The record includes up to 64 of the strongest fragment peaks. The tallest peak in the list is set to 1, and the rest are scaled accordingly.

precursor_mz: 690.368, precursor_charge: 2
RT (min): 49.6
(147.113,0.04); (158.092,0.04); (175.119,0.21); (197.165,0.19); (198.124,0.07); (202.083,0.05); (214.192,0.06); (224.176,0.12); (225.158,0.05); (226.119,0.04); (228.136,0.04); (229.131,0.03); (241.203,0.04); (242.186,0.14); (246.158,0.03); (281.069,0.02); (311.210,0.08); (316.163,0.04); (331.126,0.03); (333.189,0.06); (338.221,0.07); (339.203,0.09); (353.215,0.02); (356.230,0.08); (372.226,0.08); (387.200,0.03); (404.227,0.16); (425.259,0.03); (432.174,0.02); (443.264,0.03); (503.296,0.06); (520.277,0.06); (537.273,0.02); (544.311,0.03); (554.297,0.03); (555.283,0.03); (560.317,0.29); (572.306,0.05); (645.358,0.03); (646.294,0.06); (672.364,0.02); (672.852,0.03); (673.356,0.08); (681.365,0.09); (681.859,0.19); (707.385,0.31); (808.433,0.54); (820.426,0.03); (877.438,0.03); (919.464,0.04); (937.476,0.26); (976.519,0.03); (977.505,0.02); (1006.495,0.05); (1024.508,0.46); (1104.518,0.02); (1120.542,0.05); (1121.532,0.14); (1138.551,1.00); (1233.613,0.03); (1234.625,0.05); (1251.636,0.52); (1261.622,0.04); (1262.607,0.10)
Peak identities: 175.119 y1 +R | 246.158 y2 +A | 333.189 y3 +S | 404.227 y4 +A | 503.296 y5 +V | 560.317 y6 +G | 707.385 y7 +F | 808.433 y8 +T | 937.476 y9 +E | 1024.508 y10 +S | 1138.551 y11 +N | 1251.636 y12 +L | 242.186 b2 +KL | 356.230 b3 +N | 443.264 b4 +S | 572.306 b5 +E | 673.356 b6 +T | 820.426 b7 +F | 877.438 b8 +G | 976.519 b9 +V | 158.092 y1-NH3 | 229.131 y2-NH3 | 316.163 y3-NH3 | 387.200 y4-NH3 | 919.464 y9-H2O | 1006.495 y10-H2O | 1120.542 y11-H2O | 1121.532 y11-NH3 | 224.176 b2-H2O | 225.158 b2-NH3 | 338.221 b3-H2O | 339.203 b3-NH3 | 554.297 b5-H2O | 555.283 b5-NH3 | 214.192 a2 | 544.311 a5 | 645.358 a6 | 681.365 precursor-H2O^2+ | 681.859 precursor-NH3^2+ | 202.083 internal NS | 228.136 internal LN | 331.126 internal NSE | 432.174 internal NSET
Shortlist:
1) KLNSETFGVASAR (99%)
Mods: none
Molecular formula: C59H98N18O20
Calculated mass: 1378.7205 Da
Bond coverage: 12 of 12
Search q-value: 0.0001
Neutral mass: 1378.721 Da

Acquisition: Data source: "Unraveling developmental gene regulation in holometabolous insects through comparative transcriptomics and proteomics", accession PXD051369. The sample comes from Bombyx mori. Sample details: material: whole animal; time: egg, freshly laid (white); stage: egg. Digested with trypsin. The instrument in this experiment was Orbitrap Exploris 480; ions were fragmented by HCD.